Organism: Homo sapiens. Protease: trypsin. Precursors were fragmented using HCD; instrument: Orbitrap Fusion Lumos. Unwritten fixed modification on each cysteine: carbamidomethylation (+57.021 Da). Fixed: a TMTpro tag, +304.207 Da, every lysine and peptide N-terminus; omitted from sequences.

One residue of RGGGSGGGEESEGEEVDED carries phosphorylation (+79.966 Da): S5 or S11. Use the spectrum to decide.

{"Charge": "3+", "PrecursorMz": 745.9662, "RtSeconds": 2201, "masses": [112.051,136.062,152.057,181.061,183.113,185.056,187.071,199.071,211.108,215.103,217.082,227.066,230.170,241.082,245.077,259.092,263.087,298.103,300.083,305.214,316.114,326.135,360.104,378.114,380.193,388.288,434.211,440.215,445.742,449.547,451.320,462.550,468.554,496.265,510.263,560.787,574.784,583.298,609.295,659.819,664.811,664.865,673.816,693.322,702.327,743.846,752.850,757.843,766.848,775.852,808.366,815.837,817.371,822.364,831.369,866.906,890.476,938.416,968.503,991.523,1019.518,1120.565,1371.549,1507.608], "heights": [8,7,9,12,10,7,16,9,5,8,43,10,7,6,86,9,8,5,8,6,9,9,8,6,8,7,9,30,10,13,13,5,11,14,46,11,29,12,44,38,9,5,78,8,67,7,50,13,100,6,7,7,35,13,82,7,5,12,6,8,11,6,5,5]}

The modification resides on S11; written in full, RGGGSGGGEES(ph)EGEEVDED. Judged by b9^2+ at 510.263, b10^2+ at 574.784 and b9 at 1019.518, the fit is to S11 and not to S5.

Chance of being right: 99%
Peaks accounted for:
- internal GE, 187.071
- internal VD, 215.103
- internal EE-18, 241.082
- y2-18, 245.077
- internal EE, 259.092
- y2, 263.087
- internal GEE-18, 298.103
- tag ion, 305.214
- internal GEE, 316.114
- y3-18, 360.104
- y3, 378.114
- b8^2+, 445.742
- b9^2+, 510.263
- b10^2+, 574.784
- b11-98^2+, 609.295
- b12-98^2+, 673.816
- b13-98^2+, 702.327
- b14-98^2+, 766.848
- b14^2+, 815.837
- b15-98^2+, 831.369
- b8, 890.476
- b17-98^2+, 938.416
- a9, 991.523
- b9, 1019.518